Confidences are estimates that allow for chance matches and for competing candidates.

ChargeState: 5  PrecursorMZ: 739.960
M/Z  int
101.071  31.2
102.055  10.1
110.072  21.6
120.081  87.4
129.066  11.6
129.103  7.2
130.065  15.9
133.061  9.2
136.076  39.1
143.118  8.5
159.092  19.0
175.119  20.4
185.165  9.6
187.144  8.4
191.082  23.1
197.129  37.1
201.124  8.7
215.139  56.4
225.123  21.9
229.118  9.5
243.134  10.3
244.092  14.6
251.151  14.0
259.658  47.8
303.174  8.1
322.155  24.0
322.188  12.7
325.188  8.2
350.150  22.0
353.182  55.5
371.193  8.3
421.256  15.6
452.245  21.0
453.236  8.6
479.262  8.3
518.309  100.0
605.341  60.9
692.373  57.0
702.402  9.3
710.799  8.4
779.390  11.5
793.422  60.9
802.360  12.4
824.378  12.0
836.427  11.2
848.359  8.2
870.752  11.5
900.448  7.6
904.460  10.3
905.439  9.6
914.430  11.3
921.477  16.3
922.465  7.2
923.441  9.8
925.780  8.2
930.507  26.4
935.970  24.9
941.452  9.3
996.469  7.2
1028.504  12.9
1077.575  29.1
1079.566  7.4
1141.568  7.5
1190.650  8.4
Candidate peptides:
#1 ELQVLHIDFLNQDN[Deamidated]AVSHHTWEFQTSSPVFR (confidence 0.30)
#2 ELQVLHIDFLN[Deamidated]QDNAVSHHTWEFQTSSPVFR (confidence 0.30)
#3 ELQVLHIDFLNQDNAVSHHTWEFQTSSPVFR isolated at M+1 (confidence 0.15)
#4 ELQVLHIDFLNQ[Deamidated]DNAVSHHTWEFQTSSPVFR (confidence 0.15)
Peak identities, taking the likeliest candidate:
518.309,y4
120.081,immonium F
605.341,y5
793.422,y7
692.373,y6
215.139,a2
353.182,b3-H2O
259.658,y4^2
197.129,internal PV
101.071,immonium Q
1077.575,b9-H2O
930.507,b8-H2O
225.123,b2-H2O
110.072,immonium H
175.119,y1
159.092,immonium W
921.477,y8
421.256,y3
244.092,internal QD
251.151,internal LH
322.188,y2
914.430,y15-H2O^2
243.134,b2
904.460,y8-NH3
102.055,a1
923.441,y15^2
229.118,internal ID
201.124,internal ID-CO
453.236,b4-NH3
1190.650,b10-H2O
371.193,b3
479.262,internal LHID
925.780,b23^3
303.174,y5^2

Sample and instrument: Organism: Homo sapiens. Sample conditions: material: prostate tissue, FFPE radical prostatectomy; method: Super-SILAC spike-in standard, Q Exactive; extract: whole cell protein extract, FASP digest, SAX fractionation. Digestion enzyme: trypsin. Fragmented using HCD.